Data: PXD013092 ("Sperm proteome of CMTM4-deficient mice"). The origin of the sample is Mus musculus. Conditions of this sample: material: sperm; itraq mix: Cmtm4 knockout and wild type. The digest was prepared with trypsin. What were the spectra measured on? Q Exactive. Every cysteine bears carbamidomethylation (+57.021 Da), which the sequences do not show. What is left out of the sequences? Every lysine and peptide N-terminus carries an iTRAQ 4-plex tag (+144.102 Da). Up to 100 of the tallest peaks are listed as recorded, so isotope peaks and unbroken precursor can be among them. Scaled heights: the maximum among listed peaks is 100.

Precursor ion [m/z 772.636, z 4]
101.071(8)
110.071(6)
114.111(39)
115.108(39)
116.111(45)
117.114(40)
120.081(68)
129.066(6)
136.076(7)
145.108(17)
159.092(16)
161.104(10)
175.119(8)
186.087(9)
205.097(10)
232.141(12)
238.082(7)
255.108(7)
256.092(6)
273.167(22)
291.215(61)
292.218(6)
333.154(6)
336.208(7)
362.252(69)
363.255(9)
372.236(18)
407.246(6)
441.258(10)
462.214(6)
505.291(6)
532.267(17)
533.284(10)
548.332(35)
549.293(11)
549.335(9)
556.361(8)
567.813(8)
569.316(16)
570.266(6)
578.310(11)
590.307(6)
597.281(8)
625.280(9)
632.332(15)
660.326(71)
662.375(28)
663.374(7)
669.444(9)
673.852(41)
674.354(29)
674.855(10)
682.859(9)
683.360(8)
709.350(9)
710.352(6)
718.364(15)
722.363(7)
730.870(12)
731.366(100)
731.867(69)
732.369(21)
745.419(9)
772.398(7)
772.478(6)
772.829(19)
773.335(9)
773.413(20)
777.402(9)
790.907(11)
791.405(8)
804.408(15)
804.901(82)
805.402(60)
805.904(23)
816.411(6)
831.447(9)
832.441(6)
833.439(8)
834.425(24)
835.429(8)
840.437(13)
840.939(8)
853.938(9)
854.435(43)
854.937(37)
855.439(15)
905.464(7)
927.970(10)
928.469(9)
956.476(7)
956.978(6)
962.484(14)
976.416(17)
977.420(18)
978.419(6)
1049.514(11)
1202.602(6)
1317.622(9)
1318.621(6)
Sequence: SGPFGQIFRPDNFVFGQSGAGN[Deamidated]NWAK (prob. 0.75) or SGPFGQIFRPDN[Deamidated]FVFGQSGAGNNWAK (prob. 0.25)
Same sequence; the site is what is uncertain.
Peaks accounted for, assuming the first:
  101.071 imm(Q)
  114.111 reporter ion
  115.108 reporter ion
  116.111 reporter ion
  117.114 reporter ion
  120.081 imm(F)
  145.108 tag ion
  159.092 imm(W)
  186.087 internal GAG
  232.141 b(1)
  291.215 y(1)
  292.218 y(1)+i
  333.154 internal FGQ
  362.252 y(2)
  363.255 y(2)+i
  505.291 a(4)
  533.284 b(4)
  548.332 y(3)
  549.335 y(3)+i
  567.813 b(9)^2
  590.307 b(5)
  662.375 y(4)
  663.374 y(4)+i
  673.852 b(11)^2
  674.354 b(11)^2+i
  674.855 b(11)^2+2i
  718.364 b(6)
  722.363 b(12)-NH3^2
  730.870 b(12)^2
  777.402 y(5)
  804.408 b(13)^2
  831.447 b(7)
  834.425 y(6)
  835.429 y(6)+i
  853.938 b(14)^2
  905.464 y(7)
  962.484 y(8)
  1049.514 y(9)